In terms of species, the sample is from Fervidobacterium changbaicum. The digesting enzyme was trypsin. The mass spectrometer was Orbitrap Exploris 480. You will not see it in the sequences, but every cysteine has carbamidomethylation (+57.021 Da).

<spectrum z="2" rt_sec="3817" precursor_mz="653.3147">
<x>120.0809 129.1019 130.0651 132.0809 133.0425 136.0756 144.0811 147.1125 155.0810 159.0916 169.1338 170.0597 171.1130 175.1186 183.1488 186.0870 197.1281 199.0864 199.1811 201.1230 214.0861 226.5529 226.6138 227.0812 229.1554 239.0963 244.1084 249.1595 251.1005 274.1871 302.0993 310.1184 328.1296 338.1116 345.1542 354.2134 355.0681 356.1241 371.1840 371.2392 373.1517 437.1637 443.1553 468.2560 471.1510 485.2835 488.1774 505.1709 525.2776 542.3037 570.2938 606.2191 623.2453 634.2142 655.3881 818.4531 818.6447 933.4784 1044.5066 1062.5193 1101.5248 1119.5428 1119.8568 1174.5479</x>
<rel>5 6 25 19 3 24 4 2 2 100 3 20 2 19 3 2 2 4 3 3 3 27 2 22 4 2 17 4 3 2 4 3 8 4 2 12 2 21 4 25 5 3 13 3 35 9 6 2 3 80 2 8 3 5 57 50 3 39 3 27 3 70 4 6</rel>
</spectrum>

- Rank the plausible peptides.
  WGEDYLGNPVR
Match probability: 0.99
Other possibilities: none found

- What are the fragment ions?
  175.1186	y1
274.1871	y2
371.2392	y3
485.2835	y4
542.3037	y5
655.3881	y6
818.4531	y7
933.4784	y8
1062.5193	y9
1119.5428	y10
244.1084	b2
373.1517	b3
488.1774	b4
354.2134	y3-NH3
468.2560	y4-NH3
525.2776	y5-NH3
1044.5066	y9-H2O
1101.5248	y10-H2O
345.1542	a3
169.1338	internal PV-CO
171.1130	internal LG
197.1281	internal PV
302.0993	internal GED
136.0756	Imm-Y
159.0916	Imm-W

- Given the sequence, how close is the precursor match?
  Since the calculated m/z is 653.3148, the error works out to -0.1 ppm.

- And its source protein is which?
  Glycoside hydrolase family 65 protein (CBS1_05475, A0AAE5XAZ7), residues 404 to 414.